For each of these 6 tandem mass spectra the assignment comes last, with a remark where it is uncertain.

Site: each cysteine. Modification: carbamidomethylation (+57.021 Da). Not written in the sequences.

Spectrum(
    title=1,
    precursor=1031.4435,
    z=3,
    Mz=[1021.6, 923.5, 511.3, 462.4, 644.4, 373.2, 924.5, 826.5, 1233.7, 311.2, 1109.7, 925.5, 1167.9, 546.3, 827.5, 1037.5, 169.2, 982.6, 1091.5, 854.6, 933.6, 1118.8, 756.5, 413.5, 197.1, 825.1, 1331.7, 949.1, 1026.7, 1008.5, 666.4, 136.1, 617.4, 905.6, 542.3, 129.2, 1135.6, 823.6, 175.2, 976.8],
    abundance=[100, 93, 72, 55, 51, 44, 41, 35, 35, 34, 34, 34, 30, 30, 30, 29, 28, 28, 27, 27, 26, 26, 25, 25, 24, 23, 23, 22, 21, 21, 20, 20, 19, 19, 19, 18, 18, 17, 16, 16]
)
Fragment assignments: -
Assignment: unidentified
Measured neutral mass: 3091.309 Da

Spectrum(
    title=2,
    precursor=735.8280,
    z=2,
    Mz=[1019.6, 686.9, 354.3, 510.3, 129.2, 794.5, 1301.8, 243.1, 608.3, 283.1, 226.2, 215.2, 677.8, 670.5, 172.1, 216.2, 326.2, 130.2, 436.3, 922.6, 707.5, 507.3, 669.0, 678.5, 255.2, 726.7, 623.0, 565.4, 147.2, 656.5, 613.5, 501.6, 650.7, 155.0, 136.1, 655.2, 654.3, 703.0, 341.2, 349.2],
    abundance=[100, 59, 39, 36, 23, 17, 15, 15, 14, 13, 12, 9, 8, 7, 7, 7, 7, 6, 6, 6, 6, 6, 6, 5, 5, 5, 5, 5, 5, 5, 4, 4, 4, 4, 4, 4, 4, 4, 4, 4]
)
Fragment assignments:
y1	147.2
y3	349.2
y4	436.3
y5	507.3
y6	608.3
y7	707.5
y8	794.5
y9	922.6
y10	1019.6
y10++	510.3
y1-H2O	129.2
y11-H2O++	565.4
b3-H3PO4	226.2
b4-H3PO4	354.3
precursor-H3PO4++	686.9
Assignment: VS[Phospho]GQPQSVTASSDK
Probability: 99%
Lower-ranked matches: n/a
Modifications: phosphorylation on S2
Species: Homo sapiens
Measured neutral mass: 1469.641 Da

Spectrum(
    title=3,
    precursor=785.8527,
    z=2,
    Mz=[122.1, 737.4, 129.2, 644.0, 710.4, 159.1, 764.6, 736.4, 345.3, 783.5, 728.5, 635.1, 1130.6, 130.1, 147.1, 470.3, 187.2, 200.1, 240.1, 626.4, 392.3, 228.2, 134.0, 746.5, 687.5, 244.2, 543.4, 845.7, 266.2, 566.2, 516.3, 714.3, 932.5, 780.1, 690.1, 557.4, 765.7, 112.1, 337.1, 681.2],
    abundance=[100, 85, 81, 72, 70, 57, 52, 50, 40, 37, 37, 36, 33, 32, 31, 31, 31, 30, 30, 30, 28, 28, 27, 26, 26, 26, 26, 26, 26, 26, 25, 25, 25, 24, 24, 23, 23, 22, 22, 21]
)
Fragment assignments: -
Assignment: unknown
Measured neutral mass: 1569.691 Da

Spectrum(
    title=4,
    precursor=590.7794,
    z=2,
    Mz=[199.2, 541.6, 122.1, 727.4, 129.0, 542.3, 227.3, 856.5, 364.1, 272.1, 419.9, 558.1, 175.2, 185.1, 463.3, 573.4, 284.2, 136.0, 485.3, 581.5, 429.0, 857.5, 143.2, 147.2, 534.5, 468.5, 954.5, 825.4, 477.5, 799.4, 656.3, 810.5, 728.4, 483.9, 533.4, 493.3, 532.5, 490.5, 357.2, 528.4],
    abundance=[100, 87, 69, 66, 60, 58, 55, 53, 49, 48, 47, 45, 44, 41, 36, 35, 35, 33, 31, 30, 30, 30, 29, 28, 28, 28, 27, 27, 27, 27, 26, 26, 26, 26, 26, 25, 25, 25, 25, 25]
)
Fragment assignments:
y1	175.2
y7	954.5
y8++	534.5
b2	227.3
y7-H3PO4	856.5
y7-H3PO4++	429.0
a2	199.2
y8-H3PO4++ or y3-H2O	485.3
precursor-H2O++	581.5
y7-H3PO4 13C	857.5
Assignment: LLQGEHT[Phospho]FR
Probability: 99%
Lower-ranked matches: n/a
Modifications: phosphorylation on T7
Measured neutral mass: 1179.544 Da

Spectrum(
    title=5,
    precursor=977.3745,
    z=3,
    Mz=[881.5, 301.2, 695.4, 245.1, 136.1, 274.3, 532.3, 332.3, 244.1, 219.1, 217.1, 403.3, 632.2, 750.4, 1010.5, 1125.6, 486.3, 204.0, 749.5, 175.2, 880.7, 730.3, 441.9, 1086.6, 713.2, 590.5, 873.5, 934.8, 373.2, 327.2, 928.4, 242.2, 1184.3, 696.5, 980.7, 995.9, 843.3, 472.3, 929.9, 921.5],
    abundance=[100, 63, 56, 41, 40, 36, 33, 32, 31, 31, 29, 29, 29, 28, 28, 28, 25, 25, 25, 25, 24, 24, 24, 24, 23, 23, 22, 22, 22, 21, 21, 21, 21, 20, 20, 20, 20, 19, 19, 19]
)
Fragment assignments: -
Assignment: no reliable match
Measured neutral mass: 2929.102 Da

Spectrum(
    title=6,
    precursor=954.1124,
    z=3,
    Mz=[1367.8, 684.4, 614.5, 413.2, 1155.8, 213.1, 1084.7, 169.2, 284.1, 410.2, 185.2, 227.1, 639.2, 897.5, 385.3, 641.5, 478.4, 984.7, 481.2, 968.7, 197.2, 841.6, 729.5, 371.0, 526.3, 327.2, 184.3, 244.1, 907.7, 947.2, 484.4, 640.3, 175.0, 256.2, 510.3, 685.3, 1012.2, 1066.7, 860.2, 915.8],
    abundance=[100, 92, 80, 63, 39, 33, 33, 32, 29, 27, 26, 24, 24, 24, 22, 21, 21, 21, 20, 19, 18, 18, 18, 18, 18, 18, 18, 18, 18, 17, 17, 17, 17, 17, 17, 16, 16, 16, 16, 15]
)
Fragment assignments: -
Assignment: not identified
Measured neutral mass: 2859.315 Da

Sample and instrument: organism=Homo sapiens. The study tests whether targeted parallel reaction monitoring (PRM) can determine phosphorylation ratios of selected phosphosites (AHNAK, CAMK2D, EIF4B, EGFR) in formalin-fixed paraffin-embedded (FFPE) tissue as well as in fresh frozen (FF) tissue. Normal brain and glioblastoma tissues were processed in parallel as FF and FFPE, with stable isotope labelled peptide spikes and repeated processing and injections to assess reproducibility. MS instrument: Orbitrap Fusion Lumos. The fragment scans are low resolution (about ±0.5 m/z).